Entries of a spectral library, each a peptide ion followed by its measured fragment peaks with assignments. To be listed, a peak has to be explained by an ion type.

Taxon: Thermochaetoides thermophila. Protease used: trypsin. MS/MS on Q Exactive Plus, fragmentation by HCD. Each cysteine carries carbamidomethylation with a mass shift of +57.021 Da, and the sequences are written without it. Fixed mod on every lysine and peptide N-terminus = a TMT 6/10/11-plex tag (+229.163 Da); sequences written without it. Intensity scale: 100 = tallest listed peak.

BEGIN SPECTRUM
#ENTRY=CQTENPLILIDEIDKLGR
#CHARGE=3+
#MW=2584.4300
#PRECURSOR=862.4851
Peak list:
175.119 | 24 [y1]
183.149 | 18 [int PL-CO]
211.144 | 11 [int PL]
230.170 | 55 [cleaved tag]
232.140 | 21 [y2]
351.744 | 100 [y4^2]
390.199 | 23 [b1]
465.800 | 16 [y6^2]
518.258 | 19 [b2]
530.320 | 65 [y7^2]
619.306 | 15 [b3]
644.377 | 14 [y9^2]
700.913 | 21 [y10^2]
702.482 | 23 [y4]
748.347 | 47 [b4]
757.468 | 12 [y11^2]
817.512 | 17 [y5]
856.480 | 23 [p-H2O^3]
919.555 | 12 [y14^2]
930.593 | 13 [y6]
1059.636 | 24 [y7]
1072.526 | 54 [b7]
1157.635 | 14 [y8-NH3]
1174.662 | 58 [y8]
1185.614 | 31 [b8]
1206.160 | 20 [b17^2]
1287.746 | 42 [y9]
1400.830 | 48 [y10]
1513.910 | 16 [y11]
1526.801 | 12 [b11]
END SPECTRUM
How sure: 99%

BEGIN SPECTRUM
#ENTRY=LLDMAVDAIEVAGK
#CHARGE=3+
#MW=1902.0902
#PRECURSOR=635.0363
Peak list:
102.054 | 1 [immonium E]
104.052 | 1 [immonium M]
143.117 | 2 [int AV-CO]
157.133 | 2 [int AI-CO]
171.112 | 2 [int AV]
185.128 | 2 [int AI]
187.071 | 2 [int DA]
201.123 | 4 [int LD-CO]
215.102 | 12 [int VD]
215.138 | 2 [int IE-CO]
229.117 | 2 [int LD]
230.169 | 9 [cleaved tag]
243.133 | 8 [int IE]
252.670 | 3 [y3^2]
286.139 | 10 [int AVD]
300.155 | 2 [int DAI]
314.170 | 2 [int AIE]
343.253 | 2 [b1]
376.275 | 13 [y1]
417.180 | 1 [int DMAV]
429.196 | 2 [int DAIE]
433.296 | 100 [y2]
456.337 | 3 [b2]
504.333 | 87 [y3]
571.364 | 16 [b3]
603.401 | 41 [y4]
702.404 | 35 [b4]
714.434 | 7 [y5-H2O]
732.444 | 39 [y5]
745.448 | 3 [a5]
755.433 | 2 [b5-H2O]
773.442 | 83 [b5]
845.527 | 7 [y6]
872.510 | 16 [b6]
916.562 | 1 [y7]
987.536 | 49 [b7]
1030.582 | 1 [a8]
1031.589 | 3 [y8]
1058.573 | 84 [b8]
1171.657 | 8 [b9]
1300.698 | 9 [b10]
END SPECTRUM
How sure: 99%

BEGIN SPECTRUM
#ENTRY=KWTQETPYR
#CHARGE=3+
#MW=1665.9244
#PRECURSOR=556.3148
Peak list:
158.092 | 13 [y1-NH3]
175.119 | 65 [y1]
230.170 | 100 [cleaved tag]
294.217 | 19 [b1^2]
387.257 | 14 [b2^2]
418.207 | 21 [y3-NH3]
435.234 | 17 [y3]
437.779 | 19 [b3^2]
501.808 | 25 [b4^2]
536.281 | 32 [y4]
550.311 | 22 [p-H2O^3]
550.643 | 28 [p-NH3^3]
566.330 | 72 [b5^2]
607.849 | 18 [b6-H2O^2]
616.854 | 92 [b6^2]
665.322 | 13 [y5]
746.910 | 36 [b8^2]
793.381 | 18 [y6]
894.428 | 24 [y7]
1080.511 | 25 [y8]
END SPECTRUM
How sure: 99%

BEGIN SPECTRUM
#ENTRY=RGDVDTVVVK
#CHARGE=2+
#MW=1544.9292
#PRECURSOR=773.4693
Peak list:
230.170 | 31 [cleaved tag]
376.275 | 34 [y1]
386.270 | 14 [b1]
475.343 | 14 [y2]
536.304 | 4 [b8^2]
541.294 | 3 [b3-NH3]
558.318 | 21 [b3]
574.412 | 10 [y3]
585.836 | 3 [b9^2]
755.386 | 6 [b5-NH3]
764.465 | 39 [p-H2O^2]
764.959 | 100 [p-NH3^2]
873.457 | 2 [b6]
889.556 | 3 [y6]
955.500 | 3 [b7-NH3]
988.623 | 18 [y7]
1043.601 | 3 [a8]
1054.572 | 3 [b8-NH3]
1071.596 | 12 [b8]
1142.664 | 7 [y9-H2O]
1160.672 | 15 [y9]
1170.667 | 13 [b9]
END SPECTRUM
How sure: 99%